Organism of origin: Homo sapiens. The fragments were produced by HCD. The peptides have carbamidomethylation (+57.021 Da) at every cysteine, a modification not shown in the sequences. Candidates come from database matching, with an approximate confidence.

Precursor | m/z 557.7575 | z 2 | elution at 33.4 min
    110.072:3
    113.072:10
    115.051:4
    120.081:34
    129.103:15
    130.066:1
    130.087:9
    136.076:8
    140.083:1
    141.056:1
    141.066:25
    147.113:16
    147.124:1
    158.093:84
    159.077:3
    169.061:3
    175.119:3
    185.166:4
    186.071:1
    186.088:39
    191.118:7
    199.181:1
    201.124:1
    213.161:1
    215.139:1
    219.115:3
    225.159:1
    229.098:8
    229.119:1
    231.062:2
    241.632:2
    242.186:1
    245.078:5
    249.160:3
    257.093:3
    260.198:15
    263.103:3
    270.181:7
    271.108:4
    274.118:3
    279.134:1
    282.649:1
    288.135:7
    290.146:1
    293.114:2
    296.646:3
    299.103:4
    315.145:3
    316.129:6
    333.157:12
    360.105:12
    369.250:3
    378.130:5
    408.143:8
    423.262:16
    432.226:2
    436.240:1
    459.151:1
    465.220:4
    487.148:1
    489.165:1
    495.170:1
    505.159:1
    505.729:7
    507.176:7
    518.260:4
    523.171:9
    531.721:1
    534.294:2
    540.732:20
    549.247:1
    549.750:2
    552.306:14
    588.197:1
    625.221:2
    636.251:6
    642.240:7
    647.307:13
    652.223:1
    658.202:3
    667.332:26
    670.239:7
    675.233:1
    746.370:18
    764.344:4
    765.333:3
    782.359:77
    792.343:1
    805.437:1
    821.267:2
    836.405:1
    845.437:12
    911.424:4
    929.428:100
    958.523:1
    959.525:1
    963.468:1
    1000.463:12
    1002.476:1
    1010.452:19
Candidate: NAFDDEYLK (almost certain)
Mass error: +2.3 ppm
Explained intensity: 69%
Bond coverage: 8 of 8
Source protein: Ecto-ADP-ribosyltransferase 3 (ART3, Q13508)
Precursor neutral mass: 1113.500 Da
Order not shown by the fragments: none
Peaks accounted for: 120.081: imm F; 129.103: y(1)-18; 130.087: y(1)-17; 136.076: imm Y; 147.113: y(1); 158.093: a(2); 169.061: b(2)-17; 186.088: b(2); 191.118: int AF-28; 219.115: int AF; 231.062: int DD; 242.186: y(2)-18; 245.078: int DE; 260.198: y(2); 263.103: int FD; 293.114: int EY; 315.145: b(3)-18; 316.129: b(3)-17; 333.157: b(3); 360.105: int DDE; 378.130: int FDD; 408.143: int DEY; 423.262: y(3); 465.220: y(7)(2+); 507.176: int FDDE; 523.171: int DDEY; 534.294: y(4)-18; 549.247: precursor-17(2+); 549.750: precursor-17(2+) 13C; 552.306: y(4); 667.332: y(5); 675.233: b(6)-17; 764.344: y(6)-18; 765.333: y(6)-17; 782.359: y(6); 911.424: y(7)-18; 929.428: y(7); 1000.463: y(8)